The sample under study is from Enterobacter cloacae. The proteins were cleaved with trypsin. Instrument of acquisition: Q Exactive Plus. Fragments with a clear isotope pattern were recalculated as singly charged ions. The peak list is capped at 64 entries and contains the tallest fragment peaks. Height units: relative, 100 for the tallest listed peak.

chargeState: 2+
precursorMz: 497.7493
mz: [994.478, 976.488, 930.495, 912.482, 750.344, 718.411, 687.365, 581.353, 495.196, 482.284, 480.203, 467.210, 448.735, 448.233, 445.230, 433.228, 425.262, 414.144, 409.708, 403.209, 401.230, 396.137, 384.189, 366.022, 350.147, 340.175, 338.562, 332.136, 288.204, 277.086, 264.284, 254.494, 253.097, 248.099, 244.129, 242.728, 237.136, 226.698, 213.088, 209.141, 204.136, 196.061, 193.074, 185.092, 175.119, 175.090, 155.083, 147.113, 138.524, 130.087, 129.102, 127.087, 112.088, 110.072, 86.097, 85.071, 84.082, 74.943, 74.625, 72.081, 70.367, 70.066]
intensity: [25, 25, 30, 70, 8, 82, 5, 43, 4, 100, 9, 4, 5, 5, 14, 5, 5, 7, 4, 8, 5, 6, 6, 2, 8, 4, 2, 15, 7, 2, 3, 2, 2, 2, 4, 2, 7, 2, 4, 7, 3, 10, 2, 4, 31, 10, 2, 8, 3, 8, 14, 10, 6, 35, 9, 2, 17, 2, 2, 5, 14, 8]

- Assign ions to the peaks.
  [(482.284, "y_4"), (718.411, "y_6"), (581.353, "y_5"), (110.072, "Imm-H"), (175.119, "y_1"), (86.097, "Imm-L/I"), (350.147, "b_3-CH4SO"), (237.136, "int(HV)"), (209.141, "int(HV-CO)"), (288.204, "y_2"), (414.144, "b_3"), (396.137, "b_3-H2O"), (112.088, "Imm-R-NH3"), (401.230, "y_7-CH4SO(2+)"), (433.228, "y_7(2+)"), (72.081, "Imm-V"), (425.262, "y_3"), (213.088, "b_2-CH4SO"), (277.086, "b_2")]

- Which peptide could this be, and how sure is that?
  EM(ox)HVGHLR [99%]

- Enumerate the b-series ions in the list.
  b2 and b3.

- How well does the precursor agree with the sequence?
  Expected m/z 497.7480; deviation +2.6 ppm.

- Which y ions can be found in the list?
  y1, y2, y3, y4, y5, y6 and y7.